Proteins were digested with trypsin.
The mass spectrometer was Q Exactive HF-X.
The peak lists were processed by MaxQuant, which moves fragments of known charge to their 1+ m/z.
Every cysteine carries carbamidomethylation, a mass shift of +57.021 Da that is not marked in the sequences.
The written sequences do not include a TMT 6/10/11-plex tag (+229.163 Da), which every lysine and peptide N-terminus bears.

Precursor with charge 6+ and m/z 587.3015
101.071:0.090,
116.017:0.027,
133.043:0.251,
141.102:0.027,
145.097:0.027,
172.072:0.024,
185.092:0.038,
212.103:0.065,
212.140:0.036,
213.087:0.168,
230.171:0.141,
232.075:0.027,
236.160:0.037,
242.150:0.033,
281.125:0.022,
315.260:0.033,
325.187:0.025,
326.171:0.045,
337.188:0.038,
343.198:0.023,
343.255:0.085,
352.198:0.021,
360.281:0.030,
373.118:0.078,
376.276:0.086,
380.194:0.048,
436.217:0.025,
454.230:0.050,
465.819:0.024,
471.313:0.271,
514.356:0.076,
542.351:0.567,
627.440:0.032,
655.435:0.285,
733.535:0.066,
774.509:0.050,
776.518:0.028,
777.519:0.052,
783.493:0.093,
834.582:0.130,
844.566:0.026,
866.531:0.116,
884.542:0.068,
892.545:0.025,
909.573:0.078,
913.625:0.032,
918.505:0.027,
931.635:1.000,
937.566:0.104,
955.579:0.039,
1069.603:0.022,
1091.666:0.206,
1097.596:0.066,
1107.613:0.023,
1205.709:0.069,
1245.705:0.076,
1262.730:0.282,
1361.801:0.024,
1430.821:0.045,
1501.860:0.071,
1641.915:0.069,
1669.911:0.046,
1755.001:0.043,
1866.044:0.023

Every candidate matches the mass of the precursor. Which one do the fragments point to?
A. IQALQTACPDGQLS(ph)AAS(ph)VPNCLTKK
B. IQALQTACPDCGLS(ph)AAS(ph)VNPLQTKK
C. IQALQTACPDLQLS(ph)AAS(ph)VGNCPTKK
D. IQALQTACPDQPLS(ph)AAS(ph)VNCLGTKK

C: IQALQTACPDLQLS(ph)AAS(ph)VGNCPTKK.

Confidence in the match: strong
Identified fragments: 376.276 -> y1, 733.535 -> y2, 834.582 -> y3, 931.635 -> y4, 1091.666 -> y5, 1205.709 -> y6, 1262.730 -> y7, 1361.801 -> y8, 343.255 -> b1, 471.313 -> b2, 542.351 -> b3, 655.435 -> b4, 783.493 -> b5, 884.542 -> b6, 955.579 -> b7, 913.625 -> y4-H2O, 1245.705 -> y7-NH3, 1430.821 -> y9-H3PO4, 1501.860 -> y10-H3PO4, 866.531 -> b6-H2O, 937.566 -> b7-H2O, 1097.596 -> b8-H2O, 315.260 -> a1, 514.356 -> a3, 627.440 -> a4, 172.072 -> int GN, 185.092 -> int PD-CO, 213.087 -> int PD, 232.075 -> int AC, 242.150 -> int LQ, 325.187 -> int LQT-H2O, 326.171 -> int PDL, 343.198 -> int LQT, 373.118 -> int CPD, 454.230 -> int PDLQ, 101.071 -> imm Q, 133.043 -> imm C(cam), 230.171 -> cleaved tag